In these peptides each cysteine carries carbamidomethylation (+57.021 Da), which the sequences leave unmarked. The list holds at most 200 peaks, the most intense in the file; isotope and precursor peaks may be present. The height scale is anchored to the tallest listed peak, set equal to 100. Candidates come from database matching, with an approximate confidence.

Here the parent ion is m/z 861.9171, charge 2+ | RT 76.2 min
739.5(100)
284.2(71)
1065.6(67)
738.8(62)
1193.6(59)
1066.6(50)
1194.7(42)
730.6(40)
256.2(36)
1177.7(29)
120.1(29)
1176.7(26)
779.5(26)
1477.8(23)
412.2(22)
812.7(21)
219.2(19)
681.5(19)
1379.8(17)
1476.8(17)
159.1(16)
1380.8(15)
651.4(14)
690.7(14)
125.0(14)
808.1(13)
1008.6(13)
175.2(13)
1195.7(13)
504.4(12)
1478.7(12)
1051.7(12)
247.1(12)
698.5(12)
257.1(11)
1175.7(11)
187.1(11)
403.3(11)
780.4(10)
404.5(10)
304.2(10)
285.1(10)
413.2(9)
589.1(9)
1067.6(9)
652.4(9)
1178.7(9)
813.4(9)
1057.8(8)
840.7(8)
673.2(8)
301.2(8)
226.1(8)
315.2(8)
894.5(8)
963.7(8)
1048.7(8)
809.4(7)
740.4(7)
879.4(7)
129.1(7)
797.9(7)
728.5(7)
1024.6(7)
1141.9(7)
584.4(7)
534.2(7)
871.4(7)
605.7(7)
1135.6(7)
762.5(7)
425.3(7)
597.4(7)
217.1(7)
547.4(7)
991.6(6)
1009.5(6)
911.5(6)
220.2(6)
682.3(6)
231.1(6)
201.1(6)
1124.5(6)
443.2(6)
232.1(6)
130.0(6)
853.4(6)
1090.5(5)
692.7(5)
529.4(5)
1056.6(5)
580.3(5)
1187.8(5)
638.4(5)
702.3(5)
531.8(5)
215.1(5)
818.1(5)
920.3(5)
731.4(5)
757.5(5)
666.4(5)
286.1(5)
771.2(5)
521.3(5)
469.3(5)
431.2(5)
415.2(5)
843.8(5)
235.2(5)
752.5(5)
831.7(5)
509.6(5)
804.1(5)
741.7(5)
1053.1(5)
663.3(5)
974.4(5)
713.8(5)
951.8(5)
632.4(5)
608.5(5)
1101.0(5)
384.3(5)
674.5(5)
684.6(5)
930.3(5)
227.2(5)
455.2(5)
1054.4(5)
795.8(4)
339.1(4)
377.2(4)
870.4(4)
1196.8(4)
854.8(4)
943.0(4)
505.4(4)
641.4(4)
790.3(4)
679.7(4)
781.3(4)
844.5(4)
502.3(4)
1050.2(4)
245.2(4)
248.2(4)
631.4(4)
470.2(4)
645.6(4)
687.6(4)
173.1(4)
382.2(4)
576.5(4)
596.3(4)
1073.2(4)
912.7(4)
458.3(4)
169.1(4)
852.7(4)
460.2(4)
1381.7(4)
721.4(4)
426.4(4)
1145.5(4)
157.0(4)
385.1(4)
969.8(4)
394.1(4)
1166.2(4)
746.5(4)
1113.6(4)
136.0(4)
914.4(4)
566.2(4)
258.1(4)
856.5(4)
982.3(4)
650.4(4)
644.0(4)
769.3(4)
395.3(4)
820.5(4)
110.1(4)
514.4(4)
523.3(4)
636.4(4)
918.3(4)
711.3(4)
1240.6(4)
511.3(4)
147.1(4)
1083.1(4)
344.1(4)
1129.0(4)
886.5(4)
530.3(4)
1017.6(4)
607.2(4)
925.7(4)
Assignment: VFPWQGNDQFTVER (99%)
PTMs: none
Chemical formula: C79H111N21O23
Monoisotopic mass: 1721.8162 Da
Bonds covered: 13 of 13
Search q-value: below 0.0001
Source protein: GYF domain-containing protein (TGME49_311880, A0A125YI95)
Marked peaks: 120.1 imm(F); 159.1 imm(W); 175.2 y1; 219.2 a2; 247.1 b2; 304.2 y2; 403.3 y3; 502.3 a4; 504.4 y4; 505.4 y4 13C; 641.4 b5-NH3; 651.4 y5; 681.5 y11-H2O 2+; 690.7 y11 2+; 698.5 b6-NH3; 738.8 y12 2+; 762.5 y6-NH3; 779.5 y6; 780.4 y6 13C; 812.7 y13 2+; 894.5 y7; 1008.6 y8; 1009.5 y8 13C; 1065.6 y9; 1066.6 y9 13C; 1175.7 y10-H2O; 1176.7 y10-NH3; 1193.6 y10; 1194.7 y10 13C; 1379.8 y11; 1380.8 y11 13C; 1476.8 y12

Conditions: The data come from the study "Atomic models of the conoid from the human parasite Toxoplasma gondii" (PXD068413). The analysed material came from Toxoplasma gondii. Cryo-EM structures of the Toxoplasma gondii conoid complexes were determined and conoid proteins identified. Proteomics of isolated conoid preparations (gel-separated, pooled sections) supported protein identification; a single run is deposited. Enzymatic digestion was performed using trypsin. The mass spectrometer used for acquisition was Orbitrap Eclipse. The fragment scans are low resolution (about ±0.5 m/z).